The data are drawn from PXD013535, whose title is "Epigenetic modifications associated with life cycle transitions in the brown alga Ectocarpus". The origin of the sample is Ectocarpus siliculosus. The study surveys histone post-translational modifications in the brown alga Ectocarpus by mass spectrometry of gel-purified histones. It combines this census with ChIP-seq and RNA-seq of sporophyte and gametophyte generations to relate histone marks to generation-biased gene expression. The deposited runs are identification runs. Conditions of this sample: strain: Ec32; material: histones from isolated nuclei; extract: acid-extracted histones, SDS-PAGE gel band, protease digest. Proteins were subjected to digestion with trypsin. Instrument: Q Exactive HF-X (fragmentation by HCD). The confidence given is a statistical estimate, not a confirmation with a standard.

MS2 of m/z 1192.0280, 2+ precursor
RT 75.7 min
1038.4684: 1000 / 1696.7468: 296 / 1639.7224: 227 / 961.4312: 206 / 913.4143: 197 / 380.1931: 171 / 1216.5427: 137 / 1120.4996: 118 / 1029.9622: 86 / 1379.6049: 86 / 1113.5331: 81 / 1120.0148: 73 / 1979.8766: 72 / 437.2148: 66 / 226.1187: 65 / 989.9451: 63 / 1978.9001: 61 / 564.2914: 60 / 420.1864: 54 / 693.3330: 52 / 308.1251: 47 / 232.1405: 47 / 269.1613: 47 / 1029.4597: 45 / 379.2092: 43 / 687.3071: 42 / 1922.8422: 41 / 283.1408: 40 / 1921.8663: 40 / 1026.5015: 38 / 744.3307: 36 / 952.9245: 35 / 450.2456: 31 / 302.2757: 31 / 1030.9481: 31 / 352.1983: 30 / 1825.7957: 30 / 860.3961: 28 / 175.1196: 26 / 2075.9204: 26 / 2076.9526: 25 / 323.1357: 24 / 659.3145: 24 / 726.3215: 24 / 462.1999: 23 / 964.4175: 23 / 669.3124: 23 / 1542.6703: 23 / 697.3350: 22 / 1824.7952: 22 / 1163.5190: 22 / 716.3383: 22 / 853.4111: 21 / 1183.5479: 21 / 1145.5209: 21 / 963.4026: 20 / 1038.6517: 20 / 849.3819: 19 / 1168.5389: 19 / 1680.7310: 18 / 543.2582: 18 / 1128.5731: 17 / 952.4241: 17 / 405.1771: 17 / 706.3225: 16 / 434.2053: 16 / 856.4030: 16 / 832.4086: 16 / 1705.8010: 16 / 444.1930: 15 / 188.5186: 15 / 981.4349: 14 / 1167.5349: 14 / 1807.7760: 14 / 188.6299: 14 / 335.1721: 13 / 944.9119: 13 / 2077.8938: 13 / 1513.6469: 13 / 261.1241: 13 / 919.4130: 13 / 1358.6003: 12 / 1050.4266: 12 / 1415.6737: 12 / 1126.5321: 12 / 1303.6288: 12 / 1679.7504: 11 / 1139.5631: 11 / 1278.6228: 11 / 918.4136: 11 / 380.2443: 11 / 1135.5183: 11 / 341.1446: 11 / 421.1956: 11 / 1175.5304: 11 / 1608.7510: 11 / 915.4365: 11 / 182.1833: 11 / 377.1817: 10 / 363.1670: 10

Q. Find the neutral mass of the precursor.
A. 2382.041 Da = 2 × (m/z − 1.00728).

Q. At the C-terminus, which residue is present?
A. Arginine, symbol R.

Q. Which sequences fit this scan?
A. SGYPGPQGPYYCSIGYENAFGR
ID confidence: 99%

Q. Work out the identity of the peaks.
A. 175.1196 is y1 | 226.1187 is PQ internal | 232.1405 is y2 | 261.1241 is YP internal | 283.1408 is GPQ internal | 308.1251 is b3 | 377.1817 is a4 | 379.2092 is y3 | 380.1931 is PGPQ internal | 405.1771 is b4 | 434.2053 is a5 | 437.2148 is PGPQG internal | 444.1930 is b5-H2O | 450.2456 is y4 | 462.1999 is b5 | 543.2582 is PQGPY internal | 564.2914 is y5 | 659.3145 is a7 | 687.3071 is b7 | 693.3330 is y6 | 706.3225 is PQGPYY internal | 716.3383 is a8 | 726.3215 is b8-H2O | 744.3307 is b8 | 856.4030 is y7 | 913.4143 is y8 | 952.4241 is y17-H2O^2+ | 952.9245 is y17-NH3^2+ | 961.4312 is y17^2+ | 981.4349 is y18-NH3^2+ | 989.9451 is y18^2+ | 1026.5015 is y9 | 1029.4597 is y19-H2O^2+ | 1029.9622 is y19-NH3^2+ | 1038.4684 is y19^2+ | 1113.5331 is y10 | 1216.5427 is y11 | 1379.6049 is y12 | 1542.6703 is y13 | 1639.7224 is y14 | 1696.7468 is y15 | 1807.7760 is y16-NH3 | 1824.7952 is y16 | 1825.7957 is y16 isotope | 1921.8663 is y17 | 2075.9204 is y19

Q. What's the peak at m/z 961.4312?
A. The signal at m/z 961.4312 is annotated y17^2+: the last 17 residues (PQGPYYCSIGYENAFGR), charge 2+.

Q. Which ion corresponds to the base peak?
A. m/z 1038.4684 is assigned as y19^2+, that is, the last 19 residues (PGPQGPYYCSIGYENAFGR), charge 2+.

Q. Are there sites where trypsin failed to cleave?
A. None present.